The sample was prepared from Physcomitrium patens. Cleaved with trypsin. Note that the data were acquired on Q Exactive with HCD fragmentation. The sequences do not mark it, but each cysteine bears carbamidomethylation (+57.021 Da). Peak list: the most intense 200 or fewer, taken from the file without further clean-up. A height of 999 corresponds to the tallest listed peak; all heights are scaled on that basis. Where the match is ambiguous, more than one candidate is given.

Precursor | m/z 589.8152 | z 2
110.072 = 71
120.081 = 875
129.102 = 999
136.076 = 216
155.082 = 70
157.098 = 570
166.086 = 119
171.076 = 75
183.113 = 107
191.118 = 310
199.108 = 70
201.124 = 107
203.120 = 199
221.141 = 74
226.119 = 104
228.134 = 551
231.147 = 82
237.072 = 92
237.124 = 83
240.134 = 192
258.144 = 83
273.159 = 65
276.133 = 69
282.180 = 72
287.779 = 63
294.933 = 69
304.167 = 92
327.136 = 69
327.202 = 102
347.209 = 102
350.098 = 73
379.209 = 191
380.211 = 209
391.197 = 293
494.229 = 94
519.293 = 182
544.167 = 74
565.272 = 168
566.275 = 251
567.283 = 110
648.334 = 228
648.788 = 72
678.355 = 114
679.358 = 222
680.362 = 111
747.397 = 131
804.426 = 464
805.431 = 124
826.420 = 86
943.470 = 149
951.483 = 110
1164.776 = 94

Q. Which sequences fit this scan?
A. GVAFGVEKPGAF (high, 99%)

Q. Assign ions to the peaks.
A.
120.081: imm. F
129.102: a2
155.082: int(PG)
157.098: b2
166.086: y1
226.119: int(PGA)
228.134: b3
237.124: y2
240.134: int(EK-H2O)
258.144: int(EK)
276.133: y3-H2O
304.167: int(FGV)
391.197: y4
519.293: y5
648.334: y6
747.397: y7
804.426: y8
805.431: y8+i
951.483: y9

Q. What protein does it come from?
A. Outer envelope pore protein 24, chloroplastic (LOC112286975, A9SX44), residues 49 to 60.